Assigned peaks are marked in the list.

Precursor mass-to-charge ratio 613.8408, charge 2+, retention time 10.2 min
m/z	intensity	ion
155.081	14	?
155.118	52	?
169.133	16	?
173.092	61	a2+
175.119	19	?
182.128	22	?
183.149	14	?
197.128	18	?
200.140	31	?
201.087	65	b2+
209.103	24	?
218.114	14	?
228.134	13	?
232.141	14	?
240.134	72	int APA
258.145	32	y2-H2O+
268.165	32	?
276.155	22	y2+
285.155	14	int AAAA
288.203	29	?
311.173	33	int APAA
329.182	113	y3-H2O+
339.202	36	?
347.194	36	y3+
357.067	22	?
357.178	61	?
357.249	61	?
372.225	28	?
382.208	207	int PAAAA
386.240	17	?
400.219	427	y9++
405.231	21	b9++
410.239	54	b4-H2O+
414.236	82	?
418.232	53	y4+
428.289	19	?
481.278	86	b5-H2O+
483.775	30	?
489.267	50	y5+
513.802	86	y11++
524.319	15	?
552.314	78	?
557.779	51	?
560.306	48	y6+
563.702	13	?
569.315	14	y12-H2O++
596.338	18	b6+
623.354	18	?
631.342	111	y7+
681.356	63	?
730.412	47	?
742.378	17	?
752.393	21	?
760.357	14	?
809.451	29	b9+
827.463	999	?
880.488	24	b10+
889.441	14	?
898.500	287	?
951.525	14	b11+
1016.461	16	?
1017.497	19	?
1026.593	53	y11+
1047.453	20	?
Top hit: AEVKAPAAAAAEK
Posterior probability: 55%
Alternative assignments: AVEKAPAAAAAEK, probability 15%
Precursor neutral mass: 1225.667 Da

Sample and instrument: The sample under study is from Nicotiana benthamiana. Agroinfiltrated leaves; biotin-labelled proteins enriched on streptavidin beads, or GFP-fusions immunoprecipitated with anti-GFP nanobody beads; on-bead or S-trap trypsin digestion; C18 nanoLC, Q Exactive Plus positive mode, top-10 DDA. Experimental condition: material: leaf; treatment: AZD-8055 (TOR inhibitor); dose: 10 µM. The enzyme used for digestion was trypsin. Ion dissociation was performed by HCD.